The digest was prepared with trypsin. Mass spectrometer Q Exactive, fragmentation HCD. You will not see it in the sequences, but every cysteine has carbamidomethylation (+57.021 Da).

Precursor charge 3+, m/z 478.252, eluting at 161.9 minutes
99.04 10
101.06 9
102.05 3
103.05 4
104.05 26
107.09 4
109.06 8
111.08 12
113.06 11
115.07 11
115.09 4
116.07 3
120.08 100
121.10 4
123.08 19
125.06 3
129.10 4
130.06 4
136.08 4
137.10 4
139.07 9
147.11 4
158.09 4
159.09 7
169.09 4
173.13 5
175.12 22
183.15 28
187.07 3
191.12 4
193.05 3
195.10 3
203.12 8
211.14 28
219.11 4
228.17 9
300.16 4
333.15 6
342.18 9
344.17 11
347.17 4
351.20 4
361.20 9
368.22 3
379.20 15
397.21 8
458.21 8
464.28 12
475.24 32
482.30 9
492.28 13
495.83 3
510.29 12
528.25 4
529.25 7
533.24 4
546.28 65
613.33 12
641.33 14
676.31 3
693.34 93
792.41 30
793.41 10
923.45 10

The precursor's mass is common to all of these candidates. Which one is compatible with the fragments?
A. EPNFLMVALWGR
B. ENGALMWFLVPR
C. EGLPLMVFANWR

C, namely EGLPLMVFANWR.

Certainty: 99%
Peaks accounted for:
a1 102.05
imm M 104.05
imm F 120.08
y1-NH3 158.09
imm W 159.09
y1 175.12
internal LP-CO 183.15
b2 187.07
internal FA-CO 191.12
internal LP 211.14
internal FA 219.11
b3 300.16
internal PLM 342.18
y2-NH3 344.17
y5++ 347.17
y2 361.20
b4-H2O 379.20
b4 397.21
y3-NH3 458.21
y3 475.24
a5 482.30
b5-H2O 492.28
b5 510.29
y4-NH3 529.25
y4 546.28
a6 613.33
b6 641.33
y5 693.34
y6 792.41
y7 923.45